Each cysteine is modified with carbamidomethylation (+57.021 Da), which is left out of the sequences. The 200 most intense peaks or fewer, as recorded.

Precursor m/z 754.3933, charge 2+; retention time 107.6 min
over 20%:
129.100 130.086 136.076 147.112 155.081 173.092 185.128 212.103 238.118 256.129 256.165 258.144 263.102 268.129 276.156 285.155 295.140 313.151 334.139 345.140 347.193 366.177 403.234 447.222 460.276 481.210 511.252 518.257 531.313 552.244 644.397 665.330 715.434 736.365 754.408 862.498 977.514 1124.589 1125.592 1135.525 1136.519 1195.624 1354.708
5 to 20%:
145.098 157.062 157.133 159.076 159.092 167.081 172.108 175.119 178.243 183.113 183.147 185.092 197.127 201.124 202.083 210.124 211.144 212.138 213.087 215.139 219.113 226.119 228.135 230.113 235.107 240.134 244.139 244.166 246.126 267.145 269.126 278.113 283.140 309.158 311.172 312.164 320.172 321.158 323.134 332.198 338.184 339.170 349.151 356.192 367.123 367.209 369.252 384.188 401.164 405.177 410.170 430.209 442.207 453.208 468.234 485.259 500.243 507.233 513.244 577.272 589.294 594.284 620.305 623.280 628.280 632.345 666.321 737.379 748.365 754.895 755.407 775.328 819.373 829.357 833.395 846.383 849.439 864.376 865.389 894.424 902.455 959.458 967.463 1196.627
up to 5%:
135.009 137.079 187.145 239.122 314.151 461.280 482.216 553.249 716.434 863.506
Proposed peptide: GPGTAFDFALALAEK, 0.99
Mods: none
Formula: C70H106N16O21
Order not shown by the fragments: G1-P2, F6-D7
Annotation:
130.086 → y_1-NH3
145.098 → internal TA-CO
147.112 → y_1
155.081 → b_2
157.133 → internal AL-CO
159.076 → internal GT
173.092 → internal TA
185.128 → internal AL
212.103 → b_3
219.113 → internal AF
230.113 → internal GTA
235.107 → internal FD-CO
238.118 → internal PGT-H2O
239.122 → internal PGT-H2O isotope
256.129 → internal PGT
256.165 → internal ALA
258.144 → y_2-H2O
263.102 → internal FD
276.156 → y_2
285.155 → a_4
295.140 → b_4-H2O
313.151 → b_4
314.151 → b_4 isotope
332.198 → internal FAL
334.139 → internal AFD
347.193 → y_3
356.192 → a_5
366.177 → b_5-H2O
369.252 → internal ALAL
384.188 → b_5
403.234 → internal FALA
410.170 → internal FDF
447.222 → internal DFAL
460.276 → y_4
461.280 → y_4 isotope
481.210 → internal AFDF
482.216 → internal AFDF isotope
513.244 → b_6-H2O
531.313 → y_5
628.280 → b_7-H2O
644.397 → y_6
715.434 → y_7
716.434 → y_7 isotope
846.383 → b_9-H2O
862.498 → y_8
863.506 → y_8 isotope
864.376 → b_9
959.458 → b_10-H2O
1124.589 → y_10
1125.592 → y_10 isotope
1195.624 → y_11
1196.627 → y_11 isotope

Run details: Sample details: organism: Cuerna striata; material: spermatostyles (pooled from several males); extract: SDS-PAGE gel slice, in-gel tryptic digest; fraction: gel slice 3. The digest was prepared with trypsin. The instrument used was Orbitrap Fusion Lumos.